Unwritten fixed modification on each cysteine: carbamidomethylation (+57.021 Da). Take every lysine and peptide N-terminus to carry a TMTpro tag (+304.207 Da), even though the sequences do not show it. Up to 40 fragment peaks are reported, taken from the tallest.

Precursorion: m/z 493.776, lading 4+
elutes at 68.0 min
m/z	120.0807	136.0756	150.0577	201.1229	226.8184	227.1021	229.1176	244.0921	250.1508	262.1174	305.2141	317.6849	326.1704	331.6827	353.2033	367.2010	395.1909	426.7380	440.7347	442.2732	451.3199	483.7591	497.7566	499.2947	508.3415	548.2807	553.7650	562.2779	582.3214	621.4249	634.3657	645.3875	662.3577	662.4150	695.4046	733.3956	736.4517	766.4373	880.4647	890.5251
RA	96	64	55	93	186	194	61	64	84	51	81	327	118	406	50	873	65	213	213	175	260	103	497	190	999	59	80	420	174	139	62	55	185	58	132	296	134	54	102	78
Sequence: HGYAFNELDLGK - 99%
Modifications: only the fixed ones | Theoretical neutral mass: 1971.0711 Da | Cleavages seen: 11 of 11 | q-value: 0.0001 | Order not shown by the fragments: none
Labelled peaks:
120.0807 → imm(F)
136.0756 → imm(Y)
201.1229 → int LD-CO
229.1176 → int LD
244.0921 → int NE
250.1508 → b2²⁺
262.1174 → int FN
305.2141 → intact tag
331.6827 → b3²⁺
367.2010 → b4²⁺
440.7347 → b5²⁺
442.2732 → b1
451.3199 → y1
497.7566 → b6²⁺
499.2947 → b2
508.3415 → y2
553.7650 → b7-NH3²⁺
562.2779 → b7²⁺
621.4249 → y3
634.3657 → a3
662.3577 → b3
733.3956 → b4
736.4517 → y4
880.4647 → b5

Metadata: Protein digestion was performed with trypsin. Instrument of acquisition: Orbitrap Fusion Lumos.